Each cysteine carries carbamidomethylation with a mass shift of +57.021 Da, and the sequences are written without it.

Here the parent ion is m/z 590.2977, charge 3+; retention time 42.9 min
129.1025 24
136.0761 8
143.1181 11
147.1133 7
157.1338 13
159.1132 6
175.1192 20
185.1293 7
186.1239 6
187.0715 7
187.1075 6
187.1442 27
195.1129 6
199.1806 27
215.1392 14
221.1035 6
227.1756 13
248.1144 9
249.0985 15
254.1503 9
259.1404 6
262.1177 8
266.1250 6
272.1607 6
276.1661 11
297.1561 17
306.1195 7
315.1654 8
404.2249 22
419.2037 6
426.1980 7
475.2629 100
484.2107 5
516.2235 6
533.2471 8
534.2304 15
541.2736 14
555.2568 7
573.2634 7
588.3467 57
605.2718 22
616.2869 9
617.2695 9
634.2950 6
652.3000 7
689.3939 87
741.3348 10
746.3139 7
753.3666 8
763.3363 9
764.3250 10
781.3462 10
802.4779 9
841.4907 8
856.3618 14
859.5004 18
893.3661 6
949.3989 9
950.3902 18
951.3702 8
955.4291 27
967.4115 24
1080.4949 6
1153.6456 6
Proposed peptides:
1. QHGLDTEEGLTLAQTR [confident]
Modified residues: none
Monoisotopic mass: 1767.8751 Da
Mass error: -2.2 ppm
Explained intensity: 65%
Bond coverage: 11 of 15
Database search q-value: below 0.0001
Protein's organism: Myxococcus xanthus
Precursor neutral mass: 1767.871 Da
Fragment matches: 157.13 = LA-CO internal; 175.12 = y_1; 185.13 = LA internal; 187.07 = EG internal; 187.14 = LT-CO internal; 215.14 = LT internal; 248.11 = b_2-H2O; 249.10 = b_2-NH3; 254.15 = GLT-H2O internal; 259.14 = y_2-NH3; 266.13 = b_2; 272.16 = GLT internal; 276.17 = y_2; 306.12 = b_3-NH3; 404.22 = y_3; 419.20 = b_4-NH3; 475.26 = y_4; 484.21 = b_9^2; 533.25 = b_5-H2O; 534.23 = b_5-NH3; 588.35 = y_5; 634.30 = b_6-H2O; 652.30 = b_6; 689.39 = y_6; 763.34 = b_7-H2O; 764.33 = b_7-NH3; 781.35 = b_7; 802.48 = y_7; 841.49 = y_8-H2O; 859.50 = y_8; 893.37 = b_8-NH3; 949.40 = b_9-H2O; 950.39 = b_9-NH3; 967.41 = b_9; 1080.49 = b_10

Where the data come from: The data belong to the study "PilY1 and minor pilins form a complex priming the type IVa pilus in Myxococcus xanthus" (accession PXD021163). Organism of origin: Myxococcus xanthus DK 1622. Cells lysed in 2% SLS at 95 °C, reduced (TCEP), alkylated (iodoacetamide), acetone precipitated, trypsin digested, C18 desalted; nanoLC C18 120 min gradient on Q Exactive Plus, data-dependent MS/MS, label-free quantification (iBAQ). Recorded for this sample: strain: DK1622 derivative. Enzymatic digestion was performed using trypsin.